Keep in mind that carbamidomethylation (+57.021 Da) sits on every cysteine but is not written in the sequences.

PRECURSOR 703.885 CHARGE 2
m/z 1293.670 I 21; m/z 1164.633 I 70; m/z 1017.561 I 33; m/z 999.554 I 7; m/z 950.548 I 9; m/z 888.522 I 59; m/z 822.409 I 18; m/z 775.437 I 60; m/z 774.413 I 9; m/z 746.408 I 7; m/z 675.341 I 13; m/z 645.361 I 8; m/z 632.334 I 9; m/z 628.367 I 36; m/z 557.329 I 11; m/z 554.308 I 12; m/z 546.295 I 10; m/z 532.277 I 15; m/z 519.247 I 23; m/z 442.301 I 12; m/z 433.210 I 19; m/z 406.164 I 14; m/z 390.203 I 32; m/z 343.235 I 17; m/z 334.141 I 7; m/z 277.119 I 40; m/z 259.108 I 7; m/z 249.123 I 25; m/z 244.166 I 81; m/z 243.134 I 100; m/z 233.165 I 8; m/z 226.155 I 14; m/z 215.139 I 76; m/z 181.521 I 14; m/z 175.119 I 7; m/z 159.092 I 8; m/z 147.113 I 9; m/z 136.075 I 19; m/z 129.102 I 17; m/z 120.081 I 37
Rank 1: IEFELFADVVPK 0.99
Mods: none
Chemical formula: C68H103N13O19
Monoisotopic mass: 1405.7493 Da
Intensity explained: 84%
Bonds covered: 11 of 11
From protein: peptidylprolyl isomerase (TGME49_205700, S8F5I7)
Position in protein: 196-207
Taxon: Toxoplasma gondii
Order not fixed by the main ion series: none
Fragment assignments:
  147.113 y1
  244.166 y2
  343.235 y3
  442.301 y4
  557.329 y5
  628.367 y6
  775.437 y7
  888.522 y8
  1017.561 y9
  1164.633 y10
  1293.670 y11
  243.134 b2
  390.203 b3
  519.247 b4
  632.334 b5
  129.102 y1-18
  226.155 y2-18
  999.554 y9-18
  215.139 a2
  249.123 int. EF-28
  259.108 int. EF-18
  277.119 int. EF
  334.141 int. FAD
  406.164 int. EFE
  433.210 int. FADV
  120.081 imm F

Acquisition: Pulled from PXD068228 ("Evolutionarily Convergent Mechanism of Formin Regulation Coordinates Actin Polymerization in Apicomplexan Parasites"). The sample material stems from Toxoplasma gondii ME49. Experimental condition: strain: ME49; extract: in-gel tryptic digest. enzyme=trypsin. MS/MS acquired on Orbitrap Eclipse.